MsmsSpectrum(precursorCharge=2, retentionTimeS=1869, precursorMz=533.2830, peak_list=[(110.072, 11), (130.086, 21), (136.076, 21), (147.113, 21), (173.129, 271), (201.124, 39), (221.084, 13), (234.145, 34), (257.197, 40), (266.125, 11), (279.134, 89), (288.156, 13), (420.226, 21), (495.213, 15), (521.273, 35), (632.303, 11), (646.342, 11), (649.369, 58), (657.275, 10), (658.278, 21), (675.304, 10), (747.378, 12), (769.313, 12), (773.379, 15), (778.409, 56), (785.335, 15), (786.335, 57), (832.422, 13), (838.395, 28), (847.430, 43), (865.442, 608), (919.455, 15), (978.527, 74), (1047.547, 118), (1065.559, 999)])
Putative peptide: SLSEKTWSK, probability 0.99
Modifications: none | Chemical formula: C47H76N12O16 | Calculated monoisotopic mass: 1064.5502 Da | Mass error: +1.1 ppm | Cleavages seen: 8 of 8 | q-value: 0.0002 | Residues whose order the peaks leave open: none
Identified fragments: y1-NH3 = 130.086; y1 = 147.113; a2 = 173.129; b2 = 201.124; y2 = 234.145; b3 = 288.156; y3 = 420.226; y4 = 521.273; b6 = 646.342; y5 = 649.369; y6 = 778.409; b7 = 832.422; y7-H2O = 847.430; y7 = 865.442; b8 = 919.455; y8 = 978.527; prec = 1065.559

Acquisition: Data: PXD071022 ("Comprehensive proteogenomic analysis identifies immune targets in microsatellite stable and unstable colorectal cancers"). The sample comes from Homo sapiens. Sample preparation did not include digestion with a protease. MS/MS acquired on Orbitrap Ascend.